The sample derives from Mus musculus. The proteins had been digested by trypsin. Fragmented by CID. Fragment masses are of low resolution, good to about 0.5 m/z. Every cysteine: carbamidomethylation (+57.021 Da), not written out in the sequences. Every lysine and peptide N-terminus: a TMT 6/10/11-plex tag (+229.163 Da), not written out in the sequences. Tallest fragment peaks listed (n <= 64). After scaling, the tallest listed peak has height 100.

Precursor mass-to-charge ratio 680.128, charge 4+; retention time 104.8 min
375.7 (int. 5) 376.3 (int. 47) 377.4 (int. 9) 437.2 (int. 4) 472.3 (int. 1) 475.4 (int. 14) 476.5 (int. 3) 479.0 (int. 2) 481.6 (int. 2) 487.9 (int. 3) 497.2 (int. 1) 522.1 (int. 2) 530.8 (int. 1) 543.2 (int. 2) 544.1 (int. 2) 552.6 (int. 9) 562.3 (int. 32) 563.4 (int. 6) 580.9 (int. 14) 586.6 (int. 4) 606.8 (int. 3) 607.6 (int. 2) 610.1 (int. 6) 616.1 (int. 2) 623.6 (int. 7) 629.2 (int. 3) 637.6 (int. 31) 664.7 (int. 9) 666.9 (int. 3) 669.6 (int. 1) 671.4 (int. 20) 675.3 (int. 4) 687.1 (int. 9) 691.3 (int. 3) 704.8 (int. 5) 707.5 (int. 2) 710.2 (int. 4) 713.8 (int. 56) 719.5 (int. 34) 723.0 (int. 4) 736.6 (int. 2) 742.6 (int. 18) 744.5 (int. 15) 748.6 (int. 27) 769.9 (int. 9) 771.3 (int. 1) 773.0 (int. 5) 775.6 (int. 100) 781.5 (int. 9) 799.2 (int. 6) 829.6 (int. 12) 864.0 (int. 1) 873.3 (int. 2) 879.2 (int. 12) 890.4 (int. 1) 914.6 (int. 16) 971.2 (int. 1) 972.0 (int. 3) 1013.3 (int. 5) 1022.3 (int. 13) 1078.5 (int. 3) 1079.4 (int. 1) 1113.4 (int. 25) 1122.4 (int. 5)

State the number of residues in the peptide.
It has 21 residues.

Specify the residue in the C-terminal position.
It is lysine (K).

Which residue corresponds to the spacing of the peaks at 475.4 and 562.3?
They sit 86.9 apart, and that matches serine (S) (residue mass 87.0).

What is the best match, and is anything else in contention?
HFDPFTEGIVDGIVANTLSVK
Est. probability: 99%

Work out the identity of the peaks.
376.3 [y1], 475.4 [y2], 562.3 [y3], 481.6 [y7++], 616.1 [y10++], 723.0 [y12++], 629.2 [b3], 487.9 [b6++], 552.6 [b7++], 580.9 [b8++], 637.6 [b9++], 687.1 [b10++], 744.5 [b11++], 773.0 [b12++], 829.6 [b13++], 879.2 [b14++], 914.6 [b15++], 1022.3 [b17++], 1078.5 [b18++], 1122.4 [b19++], 377.4 [y1 M+1], 476.5 [y2 M+1], 563.4 [y3 M+1]

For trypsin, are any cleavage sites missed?
Zero missed sites.

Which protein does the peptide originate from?
1-phosphatidylinositol 4,5-bisphosphate phosphodiesterase beta-1 (Plcb1, Q9Z1B3), residues 661 to 681 (other genes whose proteins hold it: 1).

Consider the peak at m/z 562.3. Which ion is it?
The ion observed at m/z 562.3 is y3. It represents the last 3 residues (SVK), charge 1+.

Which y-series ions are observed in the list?
y1, y2, y3, y7, y10 and y12.